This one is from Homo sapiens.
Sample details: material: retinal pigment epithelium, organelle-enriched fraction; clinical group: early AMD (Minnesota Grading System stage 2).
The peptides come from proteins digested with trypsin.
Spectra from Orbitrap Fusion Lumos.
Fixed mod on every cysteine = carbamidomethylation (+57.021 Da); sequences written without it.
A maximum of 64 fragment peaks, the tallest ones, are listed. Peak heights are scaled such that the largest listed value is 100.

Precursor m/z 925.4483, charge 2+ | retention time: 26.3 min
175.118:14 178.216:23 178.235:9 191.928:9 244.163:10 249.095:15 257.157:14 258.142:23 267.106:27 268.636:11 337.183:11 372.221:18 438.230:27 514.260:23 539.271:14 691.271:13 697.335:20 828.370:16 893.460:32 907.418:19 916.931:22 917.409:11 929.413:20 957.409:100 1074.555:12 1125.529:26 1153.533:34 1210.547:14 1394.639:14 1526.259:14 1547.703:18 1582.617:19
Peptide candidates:
1. LREDENAEPVGTTYQK	very likely
PTMs: none | Chemical formula: C78H124N22O30 | Precursor error: -1.8 ppm | Matched intensity: 57% | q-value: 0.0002 | Protein: Drebrin (DBN1, Q16643) | Location: 150-165 | Measured neutral mass: 1848.882 Da | Order taken from the database: L1-D4, E5-A7, P9-V10, Y14-K16
Fragment assignments: b8 = 957.409 | b10 = 1153.533 | y8 = 893.460 | y3 = 438.230 | y2-NH3 = 258.142 | b4 = 514.260 | p-NH3²⁺ = 916.931 | y6 = 697.335 | a8 = 929.413 | b7 = 828.370 | b11 = 1210.547 | b13-H2O = 1394.639 | y2-H2O = 257.157 | y4 = 539.271